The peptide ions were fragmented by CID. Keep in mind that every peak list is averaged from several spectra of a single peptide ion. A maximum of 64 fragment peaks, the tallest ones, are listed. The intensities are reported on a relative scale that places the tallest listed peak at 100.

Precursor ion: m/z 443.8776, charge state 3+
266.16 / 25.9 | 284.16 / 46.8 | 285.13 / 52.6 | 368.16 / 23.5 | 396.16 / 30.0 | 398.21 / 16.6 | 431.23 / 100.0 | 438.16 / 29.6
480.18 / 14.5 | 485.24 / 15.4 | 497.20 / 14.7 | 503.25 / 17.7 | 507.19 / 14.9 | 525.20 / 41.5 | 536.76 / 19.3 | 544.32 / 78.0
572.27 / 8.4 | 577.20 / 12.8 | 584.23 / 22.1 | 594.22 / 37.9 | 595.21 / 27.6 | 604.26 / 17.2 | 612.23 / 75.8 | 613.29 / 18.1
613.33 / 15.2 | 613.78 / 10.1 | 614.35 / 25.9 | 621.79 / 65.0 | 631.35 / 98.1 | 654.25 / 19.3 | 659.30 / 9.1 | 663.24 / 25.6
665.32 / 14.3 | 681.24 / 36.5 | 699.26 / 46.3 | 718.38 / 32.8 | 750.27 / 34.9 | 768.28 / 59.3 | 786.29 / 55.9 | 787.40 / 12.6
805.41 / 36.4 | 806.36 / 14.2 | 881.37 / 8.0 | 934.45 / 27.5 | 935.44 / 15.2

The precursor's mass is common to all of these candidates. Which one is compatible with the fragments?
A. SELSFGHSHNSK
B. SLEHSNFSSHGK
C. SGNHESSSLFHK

C, sequence SGNHESSSLFHK.

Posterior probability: 0.99
Ions assigned: y(3) (431.23); y(5) (631.35); y(4) (544.32); b(6) (612.23); y(11) 2+ (621.79); b(8)-H2O (768.28); b(8) (786.29); FH internal (285.13); b(7) (699.26); b(5) (525.20); b(6)-H2O (594.22); b(7)-H2O (681.24); y(7) (805.41); y(6) (718.38); b(4) (396.16); GNHE internal (438.16); y(8) (934.45); y(2)-H2O (266.16); a(4) (368.16); a(6) (584.23); LFH internal (398.21); SLFH internal (485.24); y(5)-H2O (613.33); y(8) iso1 (935.44); b(5)-H2O (507.19); a(5) (497.20); y(7)-H2O (787.40); b(9)-H2O (881.37)